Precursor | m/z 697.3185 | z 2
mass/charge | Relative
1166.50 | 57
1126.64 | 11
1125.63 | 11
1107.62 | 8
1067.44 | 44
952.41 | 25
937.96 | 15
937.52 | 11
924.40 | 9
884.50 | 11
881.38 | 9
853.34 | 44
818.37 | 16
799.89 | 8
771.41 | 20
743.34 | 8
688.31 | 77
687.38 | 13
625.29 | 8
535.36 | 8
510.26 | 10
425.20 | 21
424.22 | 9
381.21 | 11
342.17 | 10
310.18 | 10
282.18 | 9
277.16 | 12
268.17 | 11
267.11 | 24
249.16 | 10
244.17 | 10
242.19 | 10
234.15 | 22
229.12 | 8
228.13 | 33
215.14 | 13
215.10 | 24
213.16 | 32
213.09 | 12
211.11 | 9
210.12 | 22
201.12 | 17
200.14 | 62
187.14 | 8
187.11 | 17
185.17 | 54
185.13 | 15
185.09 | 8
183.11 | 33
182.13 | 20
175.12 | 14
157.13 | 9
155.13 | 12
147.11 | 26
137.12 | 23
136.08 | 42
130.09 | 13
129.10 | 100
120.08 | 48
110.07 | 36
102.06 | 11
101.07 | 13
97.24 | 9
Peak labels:
147.11  y1 +K
234.15  y2 +S
381.21  y3 +F
510.26  y4 +E
625.29  y5 +D
853.34  y6 +C[Nethylmaleimide]
952.41  y7 +V
1067.44  y8 +D
1166.50  y9 +V
228.13  b2 +QV
129.10  y1-H2O
130.09  y1-NH3
210.12  b2-H2O
211.11  b2-NH3
310.18  b3-NH3
424.22  b4-H2O
425.20  b4-NH3
101.07  a1
200.14  a2
688.31  parent-H2O^2
187.11  VD-CO internal
215.10  VD internal
102.06  immonium E
120.08  immonium F
Leading candidate: QVVDVC[Nethylmaleimide]DEFSK (0.99)
Modifications: N-ethylmaleimide on C6
Elemental formula: C60H92N14O22S
Calculated mass: 1392.6231 Da
Mass error: -0.5 ppm
Intensity explained: 54%
Bonds covered: 9 of 10
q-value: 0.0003
Observed mass: 1392.622 Da
Order not shown by the fragments: Q1-V2

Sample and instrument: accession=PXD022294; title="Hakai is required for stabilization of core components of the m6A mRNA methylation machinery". The sample analysed here came from Drosophila melanogaster. Digestion was done with trypsin. Mass spectrometer Q Exactive Plus, fragmentation HCD.